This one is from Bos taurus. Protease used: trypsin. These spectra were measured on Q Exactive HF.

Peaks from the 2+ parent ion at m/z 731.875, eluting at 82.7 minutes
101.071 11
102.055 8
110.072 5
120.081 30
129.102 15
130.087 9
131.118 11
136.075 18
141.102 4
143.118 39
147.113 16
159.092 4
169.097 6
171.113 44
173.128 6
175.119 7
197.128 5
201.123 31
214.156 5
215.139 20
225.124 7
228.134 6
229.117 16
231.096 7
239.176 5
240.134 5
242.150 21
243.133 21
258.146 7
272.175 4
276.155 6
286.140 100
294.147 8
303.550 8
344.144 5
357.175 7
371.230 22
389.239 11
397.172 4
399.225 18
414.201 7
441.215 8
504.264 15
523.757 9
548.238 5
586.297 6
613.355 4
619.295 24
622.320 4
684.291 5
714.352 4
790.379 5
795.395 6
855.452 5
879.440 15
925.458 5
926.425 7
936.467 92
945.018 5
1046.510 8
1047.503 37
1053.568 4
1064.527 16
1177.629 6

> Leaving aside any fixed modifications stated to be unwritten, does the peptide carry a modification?
Yes, modified as follows: deamidation on N9.

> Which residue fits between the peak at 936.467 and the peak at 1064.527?
The two peaks differ by 128.060; this matches glutamine (Q), residue mass 128.059.

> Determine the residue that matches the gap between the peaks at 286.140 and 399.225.
Measured gap 113.085 versus residue mass 113.084: a match to leucine or isoleucine (L/I).

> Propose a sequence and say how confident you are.
GLDLQGFLN(deam)DLEK (very strong)

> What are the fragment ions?
b_3 (286.140), y_8 (936.467), b_2 (171.113), a_2 (143.118), y_9-NH3 (1047.503), LD-CO internal (201.123), Imm-F (120.081), y_5 (619.295), y_3-H2O (371.230), LE internal (243.133), LQ internal (242.150), LE-CO internal (215.139), b_4 (399.225), LD internal (229.117), y_9 (1064.527), y_1 (147.113), y_7 (879.440), y_4 (504.264), y_1-H2O (129.102), y_3 (389.239), Imm-Q (101.071), y_1-NH3 (130.087), y_9-H2O^2 (523.757), Imm-E (102.055), y_9-H2O (1046.510), DLQ internal (357.175), LE-H2O internal (225.124), a_3 (258.146), DLQG internal (414.201), y_2 (276.155), LN(deam)D internal (344.144), LQ-CO internal (214.156), b_7-NH3 (714.352)

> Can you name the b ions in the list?
b2, b3 and b4.

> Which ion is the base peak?
Assignment for m/z 286.140: b_3, i.e. the first 3 residues (GLD), charge 1+.